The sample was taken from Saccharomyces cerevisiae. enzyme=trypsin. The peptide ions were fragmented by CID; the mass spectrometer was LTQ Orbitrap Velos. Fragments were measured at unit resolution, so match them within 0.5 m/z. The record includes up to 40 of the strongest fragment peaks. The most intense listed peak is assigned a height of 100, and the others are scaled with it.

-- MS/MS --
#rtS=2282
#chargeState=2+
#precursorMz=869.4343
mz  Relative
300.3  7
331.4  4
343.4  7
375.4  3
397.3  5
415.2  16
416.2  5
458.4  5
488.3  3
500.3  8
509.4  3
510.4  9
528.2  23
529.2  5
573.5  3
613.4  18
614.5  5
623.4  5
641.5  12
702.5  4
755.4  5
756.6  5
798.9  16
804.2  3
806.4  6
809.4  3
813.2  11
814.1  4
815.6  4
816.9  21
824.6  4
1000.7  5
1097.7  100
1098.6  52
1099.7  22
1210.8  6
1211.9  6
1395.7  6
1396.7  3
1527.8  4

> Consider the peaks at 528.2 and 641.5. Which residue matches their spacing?
Subtraction gives 113.3, which matches the residue mass of leucine or isoleucine (L/I) (113.1).

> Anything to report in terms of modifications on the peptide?
None.

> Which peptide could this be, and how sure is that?
IPDSDIPANIEDDPVK
Confidence: almost certain, 99%

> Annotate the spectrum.
* 343.4 = y3
* 458.4 = y4
* 573.5 = y5
* 702.5 = y6
* 815.6 = y7
* 1000.7 = y9
* 1097.7 = y10
* 1210.8 = y11
* 1527.8 = y14
* 813.2 = y15++
* 528.2 = b5
* 641.5 = b6
* 809.4 = b8
* 1395.7 = b13
* 510.4 = b5-H2O
* 623.4 = b6-H2O
* 500.3 = a5
* 613.4 = a6
* 529.2 = b5 13C
* 1098.6 = y10 13C
* 1211.9 = y11 13C
* 1396.7 = b13 13C

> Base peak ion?
The m/z 1097.7 peak is y10, meaning the last 10 residues (PANIEDDPVK), charge 1+.

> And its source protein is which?
Protein INO2 (INO2, P26798), residues 220 to 235.